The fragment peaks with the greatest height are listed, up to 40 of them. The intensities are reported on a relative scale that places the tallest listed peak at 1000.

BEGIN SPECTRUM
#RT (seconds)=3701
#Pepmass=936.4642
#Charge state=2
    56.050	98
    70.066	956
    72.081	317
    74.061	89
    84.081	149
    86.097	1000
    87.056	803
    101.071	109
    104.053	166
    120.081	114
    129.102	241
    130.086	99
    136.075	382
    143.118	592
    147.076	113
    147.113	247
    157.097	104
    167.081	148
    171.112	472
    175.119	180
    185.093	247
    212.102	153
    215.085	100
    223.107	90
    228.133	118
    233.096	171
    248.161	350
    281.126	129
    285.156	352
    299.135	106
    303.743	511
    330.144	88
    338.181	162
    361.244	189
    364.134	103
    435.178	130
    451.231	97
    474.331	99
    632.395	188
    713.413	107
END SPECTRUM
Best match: GLNPSYSENFMGTLLTK
Conf.: very likely
Calculated monoisotopic mass: 1870.9135 Da | Precursor mass error: +0.2 ppm | Explained intensity: 77% | Bonds covered: 7 of 16 | Protein: 2-dehydropantoate 2-reductase (FTRO_0070590, A0A3F3H0X3) | Species: Fructobacillus tropaeoli | Measured neutral mass: 1870.914 Da | Order not shown by the fragments: G1-L2, P4-M11, G12-T13
Peak annotations: 70.066 = imm(P) | 74.061 = imm(T) | 84.081 = imm(K-17) | 86.097 = imm(L/I) | 87.056 = imm(N) | 104.053 = imm(M) | 120.081 = imm(F) | 129.102 = y1-18 | 130.086 = y1-17 | 136.075 = imm(Y) | 143.118 = a2 | 147.113 = y1 | 157.097 = int(PS-28) | 167.081 = int(PS-18) | 171.112 = b2 | 185.093 = int(PS) | 212.102 = int(NP) | 228.133 = int(LN) | 248.161 = y2 | 281.126 = int(NPS-18) | 285.156 = b3 | 299.135 = int(NPS) | 361.244 = y3 | 451.231 = b5-18 | 474.331 = y4 | 632.395 = y6

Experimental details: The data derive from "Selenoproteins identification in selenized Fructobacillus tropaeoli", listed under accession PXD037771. Taxon: Fructobacillus tropaeoli. The study examines how the lactic acid bacterium Fructobacillus tropaeoli CRL 2034 makes selenoproteins. Cells were grown with 0 or 5 ppm selenium, and their cell-free extracts were separated by size-exclusion chromatography with selenium detection by ICP-MS. The main selenium peak was then digested and analysed by shotgun proteomics. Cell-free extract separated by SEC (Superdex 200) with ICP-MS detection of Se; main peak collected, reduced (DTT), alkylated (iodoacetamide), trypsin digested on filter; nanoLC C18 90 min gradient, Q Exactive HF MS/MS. Conditions of this sample: strain: CRL 2034; material: cell-free extract; medium: MRSf; time: 24 h growth; extract: size-exclusion chromatography selenium peak fraction, trypsin digest. Cleavage enzyme: trypsin. Mass spectrometer Q Exactive HF, fragmentation HCD.